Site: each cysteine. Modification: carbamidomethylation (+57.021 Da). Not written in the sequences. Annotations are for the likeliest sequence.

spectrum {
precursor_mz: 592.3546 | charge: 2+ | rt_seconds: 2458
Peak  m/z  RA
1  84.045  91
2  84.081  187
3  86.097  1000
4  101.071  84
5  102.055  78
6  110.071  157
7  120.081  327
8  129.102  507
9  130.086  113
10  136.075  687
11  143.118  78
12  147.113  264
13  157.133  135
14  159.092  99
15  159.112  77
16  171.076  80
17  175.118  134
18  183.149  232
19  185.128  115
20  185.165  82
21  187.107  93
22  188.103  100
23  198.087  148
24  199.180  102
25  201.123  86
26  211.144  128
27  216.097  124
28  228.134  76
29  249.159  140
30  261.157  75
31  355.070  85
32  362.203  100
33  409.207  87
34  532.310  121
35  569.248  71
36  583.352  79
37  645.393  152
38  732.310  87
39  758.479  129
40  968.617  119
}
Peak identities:
imm. L/I: 86.097
y1-H2O: 129.102
y1: 147.113
int PI-CO: 183.149
imm. K-NH3: 84.081
y6: 645.393
b2-H2O: 198.087
int IA-CO: 157.133
y7: 758.479
int PI: 211.144
b2: 216.097
y5: 532.310
y9: 968.617
int IA: 185.128
y1-NH3: 130.086
y3: 362.203
a2: 188.103
imm. Q-NH3: 84.045
b4-NH3: 409.207
int VT: 201.123
a1: 101.071
parent-H2O 2+: 583.352
y2: 261.157
Rank 1: QSPIIIAVTNK (near certain, 99%)
Molecular formula: C53H94N14O16
Calculated mass: 1182.6972 Da
Precursor mass error: -2.2 ppm
Matched intensity: 63%
Bond coverage: 7 of 10
Order taken from the database: Q1-S2, P3-I4, A7-V8

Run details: Digestion: trypsin.